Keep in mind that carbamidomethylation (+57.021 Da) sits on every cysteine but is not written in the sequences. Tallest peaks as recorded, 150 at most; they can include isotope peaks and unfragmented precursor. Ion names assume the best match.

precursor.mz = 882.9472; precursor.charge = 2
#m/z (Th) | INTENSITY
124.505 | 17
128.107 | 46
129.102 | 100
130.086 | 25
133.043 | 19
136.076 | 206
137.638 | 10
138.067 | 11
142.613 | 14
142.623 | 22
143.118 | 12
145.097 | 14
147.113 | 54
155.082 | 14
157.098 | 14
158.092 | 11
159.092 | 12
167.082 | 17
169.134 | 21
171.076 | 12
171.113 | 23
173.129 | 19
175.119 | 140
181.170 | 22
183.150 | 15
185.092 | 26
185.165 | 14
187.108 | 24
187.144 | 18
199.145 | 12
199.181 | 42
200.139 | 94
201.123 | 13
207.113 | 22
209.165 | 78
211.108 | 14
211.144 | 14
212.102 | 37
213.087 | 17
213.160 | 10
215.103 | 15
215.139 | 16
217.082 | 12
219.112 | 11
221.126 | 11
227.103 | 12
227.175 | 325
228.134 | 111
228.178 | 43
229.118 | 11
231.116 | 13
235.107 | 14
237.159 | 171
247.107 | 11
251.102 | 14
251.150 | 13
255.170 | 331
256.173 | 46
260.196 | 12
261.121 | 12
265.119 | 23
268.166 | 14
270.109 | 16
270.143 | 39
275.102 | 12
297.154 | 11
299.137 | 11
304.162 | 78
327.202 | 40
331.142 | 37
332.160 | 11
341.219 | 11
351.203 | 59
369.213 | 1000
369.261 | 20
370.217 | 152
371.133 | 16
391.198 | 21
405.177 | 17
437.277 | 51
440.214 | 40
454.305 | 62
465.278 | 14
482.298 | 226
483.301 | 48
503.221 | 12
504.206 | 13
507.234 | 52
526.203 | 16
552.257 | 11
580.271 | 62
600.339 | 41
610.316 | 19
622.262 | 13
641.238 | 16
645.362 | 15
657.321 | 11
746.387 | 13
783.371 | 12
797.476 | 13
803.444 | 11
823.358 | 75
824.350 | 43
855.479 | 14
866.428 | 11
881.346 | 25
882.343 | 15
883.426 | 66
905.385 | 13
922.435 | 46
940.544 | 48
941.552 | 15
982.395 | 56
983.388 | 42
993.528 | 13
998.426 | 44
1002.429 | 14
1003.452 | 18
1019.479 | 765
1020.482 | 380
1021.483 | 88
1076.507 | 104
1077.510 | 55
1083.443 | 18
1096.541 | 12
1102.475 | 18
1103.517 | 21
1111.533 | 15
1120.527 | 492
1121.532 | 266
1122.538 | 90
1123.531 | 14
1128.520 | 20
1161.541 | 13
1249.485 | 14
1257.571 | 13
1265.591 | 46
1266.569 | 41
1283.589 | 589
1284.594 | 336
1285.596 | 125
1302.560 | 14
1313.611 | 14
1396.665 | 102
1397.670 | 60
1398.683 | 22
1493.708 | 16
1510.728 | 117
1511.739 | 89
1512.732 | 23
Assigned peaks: 136.076: immonium Y; 158.092: y1-NH3; 175.119: y1; 200.139: internal-LN-CO; 227.175: a2; 228.134: internal-LN; 228.178: a2 isotope; 237.159: b2-H2O; 247.107: internal-YT-H2O; 255.170: b2; 256.173: b2 isotope; 265.119: internal-YT; 304.162: y2; 341.219: a3; 351.203: b3-H2O; 369.213: b3; 370.217: b3 isotope; 391.198: internal-NLY; 440.214: internal-PVNE; 454.305: a4; 482.298: b4; 483.301: b4 isotope; 552.257: y9-NH3++; 580.271: y4; 645.362: b5; 823.358: y6; 922.435: y7; 1019.479: y8; 1020.482: y8 isotope; 1021.483: y8 2nd isotope; 1120.527: y9; 1121.532: y9 isotope; 1122.538: y9 2nd isotope; 1265.591: y10-H2O; 1266.569: y10-NH3; 1283.589: y10; 1284.594: y10 isotope; 1285.596: y10 2nd isotope; 1396.665: y11; 1397.670: y11 isotope; 1398.683: y11 2nd isotope; 1510.728: y12; 1511.739: y12 isotope; 1512.732: y12 2nd isotope
Potential peptides:
  [+42.0106]-VLNLYTPVNEFEER, probability 85%
Mods: acetylation on the N-terminus; Theoretical neutral mass: 1763.8730 Da; Error: +3.9 ppm; Cleavages seen: 10 of 13; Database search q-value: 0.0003; Protein: Unconventional myosin-Va (Myo5a, Q99104); Protein positions: 1780-1793

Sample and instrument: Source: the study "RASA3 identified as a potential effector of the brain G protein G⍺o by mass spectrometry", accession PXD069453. The sample was sourced from Mus musculus. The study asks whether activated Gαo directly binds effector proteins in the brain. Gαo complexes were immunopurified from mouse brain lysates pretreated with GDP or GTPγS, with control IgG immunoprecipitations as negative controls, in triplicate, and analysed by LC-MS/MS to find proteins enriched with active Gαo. Sample conditions: material: whole brain lysate immunoprecipitate; treatment: anti-Gαo IP, GDP; dose: 100 µM nucleotide; extract: gel plug in-gel tryptic digest. The protease used was trypsin. Fragmentation was carried out by HCD, with Q Exactive Plus as the instrument.